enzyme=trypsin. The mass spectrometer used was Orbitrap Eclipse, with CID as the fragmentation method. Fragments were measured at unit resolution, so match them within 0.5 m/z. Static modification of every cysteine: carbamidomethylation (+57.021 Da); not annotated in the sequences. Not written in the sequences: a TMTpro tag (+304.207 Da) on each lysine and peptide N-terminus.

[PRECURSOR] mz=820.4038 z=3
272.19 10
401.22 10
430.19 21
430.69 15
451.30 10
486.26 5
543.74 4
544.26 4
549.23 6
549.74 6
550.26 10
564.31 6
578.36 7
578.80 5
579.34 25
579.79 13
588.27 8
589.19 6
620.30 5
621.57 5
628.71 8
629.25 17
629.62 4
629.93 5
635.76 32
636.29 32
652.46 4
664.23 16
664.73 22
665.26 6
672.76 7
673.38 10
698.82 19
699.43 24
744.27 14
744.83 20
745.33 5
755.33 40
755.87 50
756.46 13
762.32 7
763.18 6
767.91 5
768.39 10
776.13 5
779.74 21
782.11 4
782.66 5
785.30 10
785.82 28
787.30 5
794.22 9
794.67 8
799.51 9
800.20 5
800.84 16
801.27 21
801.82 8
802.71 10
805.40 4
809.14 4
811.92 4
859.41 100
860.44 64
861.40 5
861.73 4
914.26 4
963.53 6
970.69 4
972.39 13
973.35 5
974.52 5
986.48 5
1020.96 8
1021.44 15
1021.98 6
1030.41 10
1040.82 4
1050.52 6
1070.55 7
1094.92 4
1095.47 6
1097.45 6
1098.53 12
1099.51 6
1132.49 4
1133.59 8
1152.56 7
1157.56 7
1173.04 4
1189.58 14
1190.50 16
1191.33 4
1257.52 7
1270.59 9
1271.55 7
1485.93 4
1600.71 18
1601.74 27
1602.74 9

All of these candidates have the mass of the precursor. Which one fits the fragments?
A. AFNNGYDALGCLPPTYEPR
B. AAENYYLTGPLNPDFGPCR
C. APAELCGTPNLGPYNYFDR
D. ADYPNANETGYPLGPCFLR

Answer: A

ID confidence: firm, 99%
Ion assignments: y2 (272.19), y3 (401.22), y7++ (430.19), y4 (564.31), b8++ (579.34), b3-NH3 (620.30), b9++ (636.29), b10++ (664.73), b11++ or y6-H2O (744.27), y6 (762.32), b12++ (801.27), y7 (859.41), y7 M+1 (860.44), y8 (972.39), y8 M+1 (973.35), b16++ (1030.41), y9 (1132.49), b8 (1157.56), y10 (1189.58), b9 (1270.59), b9 M+1 (1271.55), b12 (1600.71)